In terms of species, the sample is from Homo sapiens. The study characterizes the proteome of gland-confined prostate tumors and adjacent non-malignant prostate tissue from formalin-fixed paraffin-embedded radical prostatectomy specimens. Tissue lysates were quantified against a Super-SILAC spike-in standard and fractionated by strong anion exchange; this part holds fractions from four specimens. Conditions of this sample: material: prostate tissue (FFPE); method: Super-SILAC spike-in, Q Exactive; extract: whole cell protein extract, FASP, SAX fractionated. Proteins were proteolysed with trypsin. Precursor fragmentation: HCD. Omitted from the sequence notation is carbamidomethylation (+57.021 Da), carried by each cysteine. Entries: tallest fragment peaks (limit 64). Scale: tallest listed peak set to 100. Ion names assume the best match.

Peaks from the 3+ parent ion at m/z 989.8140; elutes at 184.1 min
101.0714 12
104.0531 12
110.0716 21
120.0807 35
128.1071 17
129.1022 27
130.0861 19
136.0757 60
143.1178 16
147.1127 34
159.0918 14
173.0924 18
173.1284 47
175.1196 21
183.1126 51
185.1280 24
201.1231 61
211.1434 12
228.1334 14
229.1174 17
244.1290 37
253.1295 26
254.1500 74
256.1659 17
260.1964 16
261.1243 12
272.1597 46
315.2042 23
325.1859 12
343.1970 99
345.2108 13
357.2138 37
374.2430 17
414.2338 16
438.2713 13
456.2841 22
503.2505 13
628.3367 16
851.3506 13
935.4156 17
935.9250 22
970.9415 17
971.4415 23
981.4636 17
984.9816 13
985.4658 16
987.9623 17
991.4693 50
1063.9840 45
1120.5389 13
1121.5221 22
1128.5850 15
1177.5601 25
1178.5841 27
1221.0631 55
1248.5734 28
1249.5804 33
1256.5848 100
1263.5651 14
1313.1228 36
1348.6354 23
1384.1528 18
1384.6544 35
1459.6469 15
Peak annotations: {"101.0714": "Q immonium", "120.0807": "F immonium", "129.1022": "y1-H2O", "130.0861": "y1-NH3", "136.0757": "Y immonium", "147.1127": "y1", "159.0918": "W immonium", "173.0924": "TA internal", "173.1284": "a2", "183.1126": "b2-H2O", "185.1280": "AI internal", "201.1231": "b2", "228.1334": "NI internal", "244.1290": "TAA internal", "254.1500": "b3-H2O", "256.1659": "AAI internal", "260.1964": "y2", "272.1597": "b3", "315.2042": "a4", "325.1859": "b4-H2O", "343.1970": "b4", "357.2138": "y3-NH3", "374.2430": "y3", "438.2713": "b5-H2O", "456.2841": "b5", "935.4156": "y16++", "935.9250": "y16++ 13C", "970.9415": "y17++", "971.4415": "y17++ 13C", "1063.9840": "y18++", "1120.5389": "y19++", "1177.5601": "y20++", "1221.0631": "y21++", "1249.5804": "y11", "1256.5848": "y22++", "1313.1228": "y23++", "1348.6354": "y24++", "1384.1528": "y25++", "1384.6544": "y25++ 13C"}
Sequence: VTAAIASNIWAAYDRN[+0.9840]GNQAFNEDNLK
P(correct): 90%
Modifications: deamidation on N16
Precursor mass error: +1.5 ppm
Explained intensity: 74%
Source protein: Ragulator complex protein LAMTOR2 (LAMTOR2, Q9Y2Q5)